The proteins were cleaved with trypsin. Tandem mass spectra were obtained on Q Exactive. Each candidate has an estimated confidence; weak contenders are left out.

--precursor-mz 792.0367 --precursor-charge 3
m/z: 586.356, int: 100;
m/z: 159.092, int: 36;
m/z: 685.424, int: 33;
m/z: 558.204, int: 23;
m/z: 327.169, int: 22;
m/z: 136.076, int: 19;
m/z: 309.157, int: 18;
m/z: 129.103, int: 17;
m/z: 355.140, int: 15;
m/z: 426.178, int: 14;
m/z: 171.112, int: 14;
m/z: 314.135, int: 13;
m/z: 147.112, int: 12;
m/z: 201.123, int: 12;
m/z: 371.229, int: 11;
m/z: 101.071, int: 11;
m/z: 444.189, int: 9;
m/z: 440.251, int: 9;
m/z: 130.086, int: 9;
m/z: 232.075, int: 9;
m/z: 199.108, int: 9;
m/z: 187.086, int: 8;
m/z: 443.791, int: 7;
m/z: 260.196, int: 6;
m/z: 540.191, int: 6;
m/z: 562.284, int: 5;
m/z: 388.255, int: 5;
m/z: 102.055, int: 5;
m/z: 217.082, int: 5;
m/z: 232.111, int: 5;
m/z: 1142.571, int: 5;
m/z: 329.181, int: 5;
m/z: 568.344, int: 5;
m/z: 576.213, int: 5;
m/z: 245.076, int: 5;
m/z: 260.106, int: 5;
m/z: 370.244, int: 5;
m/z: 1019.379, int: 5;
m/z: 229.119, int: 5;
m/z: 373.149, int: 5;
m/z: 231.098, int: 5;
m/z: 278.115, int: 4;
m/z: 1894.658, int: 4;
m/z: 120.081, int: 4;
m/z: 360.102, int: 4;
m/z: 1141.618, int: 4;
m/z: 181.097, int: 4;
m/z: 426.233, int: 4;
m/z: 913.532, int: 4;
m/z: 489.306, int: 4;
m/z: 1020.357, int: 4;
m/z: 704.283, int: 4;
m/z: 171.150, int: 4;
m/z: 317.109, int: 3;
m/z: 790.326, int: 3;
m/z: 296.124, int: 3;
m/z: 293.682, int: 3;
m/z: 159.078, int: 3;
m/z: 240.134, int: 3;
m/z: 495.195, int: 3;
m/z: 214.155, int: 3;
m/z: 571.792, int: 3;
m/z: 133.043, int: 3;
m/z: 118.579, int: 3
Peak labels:
y(1): 147.112
y(2): 260.196
y(3): 388.255
y(4): 489.306
y(5): 586.356
y(5)^2+: 293.682
y(6): 685.424
y(8): 913.532
b(3): 373.149
b(4): 444.189
b(7): 790.326
b(9): 1019.379
y(1)-H2O: 129.103
y(1)-NH3: 130.086
y(3)-H2O: 370.244
y(3)-NH3: 371.229
y(5)-H2O: 568.344
b(3)-H2O: 355.140
b(4)-H2O: 426.178
a(1): 102.055
a(2): 159.078
internal PT-CO: 171.112
internal PT-H2O: 181.097
internal PT: 199.108
internal DI-CO: 201.123
internal TD: 217.082
internal DI: 229.119
internal AC(+57.02): 232.075
internal C(+57.02)V-CO: 232.111
internal DE: 245.076
internal C(+57.02)V: 260.106
internal DPT-H2O: 296.124
internal PTQ-H2O: 309.157
internal DPT: 314.135
internal SND: 317.109
internal PTQ: 327.169
internal DED: 360.102
internal VPTQ: 426.233
internal PTQL: 440.251
internal PTDED: 558.204
immonium Q: 101.071
immonium C(cam): 133.043
immonium W: 159.092
Top hit: EGWAC(+57.02)VSNDPTDEDIVPTQLK
Confidence: confident
Runners-up: none found
Modified residues: carbamidomethylation on C5
Calculated monoisotopic mass: 2373.0795 Da
Share of listed intensity explained: 82%
Bonds covered: 11 of 20
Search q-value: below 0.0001
Source protein: V-type ATP synthase subunit I (atpI, A0A0B7GQ65)
Residues: 281-301